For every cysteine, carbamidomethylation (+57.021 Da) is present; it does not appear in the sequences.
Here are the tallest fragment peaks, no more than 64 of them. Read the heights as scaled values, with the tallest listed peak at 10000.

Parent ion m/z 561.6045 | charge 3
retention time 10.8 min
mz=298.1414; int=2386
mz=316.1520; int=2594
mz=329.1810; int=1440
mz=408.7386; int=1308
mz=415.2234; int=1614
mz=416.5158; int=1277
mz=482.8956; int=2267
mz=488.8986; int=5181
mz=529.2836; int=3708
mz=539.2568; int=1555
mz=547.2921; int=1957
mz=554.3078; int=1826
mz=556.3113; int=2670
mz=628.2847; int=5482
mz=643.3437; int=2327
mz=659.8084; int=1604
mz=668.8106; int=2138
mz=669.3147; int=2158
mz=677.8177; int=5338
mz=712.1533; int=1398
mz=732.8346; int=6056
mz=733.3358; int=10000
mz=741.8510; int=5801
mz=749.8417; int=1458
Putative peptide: SIQVSGHTDDSPPSQK
Match confidence: strong, 90%
Other contenders: none
Mods: none | Molecular formula: C69H111N21O28 | Calculated monoisotopic mass: 1681.7907 Da | Mass error: +0.6 ppm | Explained intensity: 51% | Bonds covered: 5 of 15 | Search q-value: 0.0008 | Protein match: Chemotaxis MotB protein (MXAN_7037, Q1CWS3) | Protein positions: 181-196 | Measured neutral mass: 1681.792 Da | Order taken from the database: S1-I2, S5-D10, P12-K16
Annotated peaks: 329.18 [b3] | 556.31 [y5] | 628.28 [y12²⁺] | 643.34 [y6] | 668.81 [y13-H2O²⁺] | 669.31 [y13-H2O²⁺+i] | 677.82 [y13²⁺] | 733.34 [y14-NH3²⁺] | 741.85 [y14²⁺]

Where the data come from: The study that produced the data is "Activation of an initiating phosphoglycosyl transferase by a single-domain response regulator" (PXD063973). The sample analysed here came from Myxococcus xanthus DK 1622. Recorded for this sample: strain: DK1622 background; material: cells. The proteins underwent trypsin digestion. How were the spectra acquired? On Orbitrap Exploris 480, using HCD.